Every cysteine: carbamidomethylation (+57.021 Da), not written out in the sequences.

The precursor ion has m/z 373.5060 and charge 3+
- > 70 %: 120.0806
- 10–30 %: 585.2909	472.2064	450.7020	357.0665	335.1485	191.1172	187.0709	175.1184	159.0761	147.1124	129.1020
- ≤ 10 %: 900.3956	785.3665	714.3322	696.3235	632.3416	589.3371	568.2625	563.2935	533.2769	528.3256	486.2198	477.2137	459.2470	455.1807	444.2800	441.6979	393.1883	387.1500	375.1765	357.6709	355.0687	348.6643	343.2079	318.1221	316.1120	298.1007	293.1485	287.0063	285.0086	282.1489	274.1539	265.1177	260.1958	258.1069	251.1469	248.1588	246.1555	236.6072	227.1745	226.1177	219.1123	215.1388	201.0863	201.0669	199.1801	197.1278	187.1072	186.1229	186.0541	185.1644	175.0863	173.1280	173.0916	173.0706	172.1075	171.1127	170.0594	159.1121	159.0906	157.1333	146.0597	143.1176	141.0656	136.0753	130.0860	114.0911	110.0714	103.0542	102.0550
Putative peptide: FADAELHCR
Probability: 99%
Modified residues: only the fixed ones | Elemental formula: C47H71N15O15S | Monoisotopic mass: 1117.4975 Da | Precursor mass error: -1.2 ppm | Cleavages seen: 8 of 8 | Precursor neutral mass: 1117.496 Da
Labelled peaks: imm(F) 120.0806; y3 472.2064; y4 585.2909; int(AD) 187.0709; a2 191.1172; int(AD-CO) 159.0761; y1 175.1184; y7++ 450.7020; y2 335.1485; y6++ 393.1883; y5 714.3322; y3++ 236.6072; y8++ 486.2198; imm(H) 110.0714; y5-H2O++ 348.6643; y6 785.3665; int(DAE) 316.1120; y4++ 293.1485; int(AE) 201.0863; imm(E) 102.0550; int(ADA) 258.1069; y5++ 357.6709; b2 219.1123; int(AE-CO) 173.0916; int(ADAE) 387.1500; y2-NH3 318.1221; y3-NH3 455.1807; y8-H2O++ 477.2137; y7-H2O++ 441.6979; y5-H2O 696.3235; y4-NH3 568.2625; y7 900.3956; int(DAE-H2O) 298.1007; int(LH) 251.1469

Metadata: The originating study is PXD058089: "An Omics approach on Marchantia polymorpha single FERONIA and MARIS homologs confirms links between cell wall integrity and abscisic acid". Sample source (organism): Marchantia polymorpha. Sample details: run type: fraction series; material: thallus with rhizoids; pooled conditions: Tak-1, Tak-2, Mpfer-1, Mpmri-1; extract: strong cation exchange fractionation; fraction: SCX fraction 8. Protease: trypsin. Spectra from Q Exactive Plus, fragmentation method HCD.